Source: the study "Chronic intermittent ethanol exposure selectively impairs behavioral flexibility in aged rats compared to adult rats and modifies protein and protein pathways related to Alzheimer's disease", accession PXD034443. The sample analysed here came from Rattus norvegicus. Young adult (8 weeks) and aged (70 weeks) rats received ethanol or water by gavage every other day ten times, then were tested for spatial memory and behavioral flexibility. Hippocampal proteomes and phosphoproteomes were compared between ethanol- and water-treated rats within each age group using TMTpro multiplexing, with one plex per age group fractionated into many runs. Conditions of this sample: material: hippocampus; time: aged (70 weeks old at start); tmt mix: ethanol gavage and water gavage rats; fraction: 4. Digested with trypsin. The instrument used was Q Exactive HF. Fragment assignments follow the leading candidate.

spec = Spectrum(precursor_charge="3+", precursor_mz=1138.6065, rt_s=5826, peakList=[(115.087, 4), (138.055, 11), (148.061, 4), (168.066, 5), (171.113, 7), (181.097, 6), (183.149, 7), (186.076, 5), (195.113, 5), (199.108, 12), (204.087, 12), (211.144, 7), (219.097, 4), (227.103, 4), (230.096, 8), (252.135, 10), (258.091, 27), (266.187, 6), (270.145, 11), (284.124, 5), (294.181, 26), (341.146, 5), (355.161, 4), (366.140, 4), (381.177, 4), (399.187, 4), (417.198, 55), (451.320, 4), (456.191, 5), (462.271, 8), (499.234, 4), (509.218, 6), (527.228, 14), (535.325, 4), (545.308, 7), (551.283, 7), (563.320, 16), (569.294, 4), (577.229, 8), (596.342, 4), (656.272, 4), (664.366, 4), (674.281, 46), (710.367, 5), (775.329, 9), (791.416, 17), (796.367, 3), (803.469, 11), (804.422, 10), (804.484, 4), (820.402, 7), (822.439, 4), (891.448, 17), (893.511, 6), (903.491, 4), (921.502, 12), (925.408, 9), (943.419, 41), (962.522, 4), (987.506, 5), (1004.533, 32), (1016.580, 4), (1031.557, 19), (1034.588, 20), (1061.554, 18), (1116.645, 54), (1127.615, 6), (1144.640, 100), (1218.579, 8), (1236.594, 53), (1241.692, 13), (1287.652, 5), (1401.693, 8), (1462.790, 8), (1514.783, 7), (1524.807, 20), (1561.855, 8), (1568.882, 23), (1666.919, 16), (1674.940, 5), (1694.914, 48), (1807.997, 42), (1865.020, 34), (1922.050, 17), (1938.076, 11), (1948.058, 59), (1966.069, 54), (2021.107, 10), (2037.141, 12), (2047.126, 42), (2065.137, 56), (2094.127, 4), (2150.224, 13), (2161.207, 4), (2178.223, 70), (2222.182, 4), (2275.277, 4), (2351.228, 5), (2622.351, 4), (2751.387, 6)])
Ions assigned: 148.061 y1 +E, 219.097 y2 +A, 417.198 y4 +PT, 577.229 y5 +C(cam), 674.281 y6 +P, 775.329 y7 +T, 943.419 y9 +PA, 1236.594 y12 +PPV, 803.469 b4, 1031.557 b7 +NGG, 1144.640 b8 +L, 1241.692 b9 +P, 1524.807 b12 +PGE, 791.416 b13(2+) +G, 1694.914 b14 +L, 1807.997 b15 +L, 1865.020 b16 +G, 1966.069 b17 +T, 2065.137 b18 +V, 2178.223 b19 +L, 2275.277 b20 +P, 399.187 y4-H2O, 656.272 y6-H2O, 925.408 y9-H2O, 1218.579 y12-H2O, 1127.615 b8-NH3, 1948.058 b17-H2O, 2047.126 b18-H2O, 2161.207 b19-NH3, 1116.645 a8, 1666.919 a14, 1938.076 a17, 2037.141 a18, 2150.224 a19, 171.113 int(GL), 181.097 int(TP-H2O), 183.149 int(LP-CO), 195.113 int(PP), 199.108 int(TP), 211.144 int(LP), 230.096 int(PC(cam)-CO), 252.135 int(PPG), 258.091 int(PC(cam)), 270.145 int(PAT), 284.124 int(PGE), 294.181 int(PPV), 341.146 int(PGEG), 381.177 int(PPGE), 456.191 int(TPC(cam)P), 462.271 int(PPVPA), 527.228 int(PATPC(cam)), 551.283 int(PPGEGL), 563.320 int(PPVPAT)
ID: (tmtpro)-RLNDNGGLPPGEGLLGTVLPPVPATPC(cam)PTAE, probability 0.99
Monoisotopic mass: 3412.7985 Da
Precursor mass error: -0.3 ppm
Intensity explained: 76%
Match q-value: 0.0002
From protein: Neuronal-specific septin-3 (Septin3, Q9WU34)
Taxon: Rattus norvegicus
Neutral mass: 3412.798 Da